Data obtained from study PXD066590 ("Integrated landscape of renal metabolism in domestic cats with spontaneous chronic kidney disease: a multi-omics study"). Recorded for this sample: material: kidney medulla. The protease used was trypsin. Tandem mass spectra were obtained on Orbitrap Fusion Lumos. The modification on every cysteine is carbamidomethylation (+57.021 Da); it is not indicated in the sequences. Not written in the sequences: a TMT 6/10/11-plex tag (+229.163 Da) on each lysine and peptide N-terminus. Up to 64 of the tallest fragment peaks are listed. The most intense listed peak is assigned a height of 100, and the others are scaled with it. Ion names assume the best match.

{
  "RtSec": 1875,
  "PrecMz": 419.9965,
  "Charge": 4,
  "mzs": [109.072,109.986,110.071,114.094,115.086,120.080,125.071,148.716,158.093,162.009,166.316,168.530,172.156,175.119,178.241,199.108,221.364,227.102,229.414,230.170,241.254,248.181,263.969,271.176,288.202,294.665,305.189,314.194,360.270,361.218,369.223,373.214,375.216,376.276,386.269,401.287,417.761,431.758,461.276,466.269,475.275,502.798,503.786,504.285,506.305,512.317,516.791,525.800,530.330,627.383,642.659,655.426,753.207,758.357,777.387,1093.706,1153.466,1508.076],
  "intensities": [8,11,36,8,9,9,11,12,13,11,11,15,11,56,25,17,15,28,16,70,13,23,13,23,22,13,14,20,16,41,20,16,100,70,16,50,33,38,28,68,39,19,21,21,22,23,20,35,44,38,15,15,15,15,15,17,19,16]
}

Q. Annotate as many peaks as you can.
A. y1 +R at 175.12, y2 +L at 288.20, y3 +L at 401.29, y4 +E at 530.33, y5 +P at 627.38, y5++ at 314.19, b1 +R at 386.27, b4++ +HPE at 375.22, b5++ +L at 431.76, b6++ +S at 475.28, b7++ +T at 525.80, y1-NH3 at 158.09, y2-NH3 at 271.18, y4-H2O at 512.32, y5-H2O++ at 305.19, b2-NH3 at 506.31, b6-H2O++ at 466.27, b7-H2O++ at 516.79, internal TP at 199.11, internal PE at 227.10, Imm-H at 110.07, whole tag at 230.17

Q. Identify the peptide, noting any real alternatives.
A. RHPELSTPELLR, 0.99

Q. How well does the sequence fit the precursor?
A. The m/z should be 419.9966 in theory, so the error is -0.2 ppm.

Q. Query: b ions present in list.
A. b1, b4, b5, b6 and b7.

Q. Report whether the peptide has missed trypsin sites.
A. Missed cleavage count: 1; located after R1.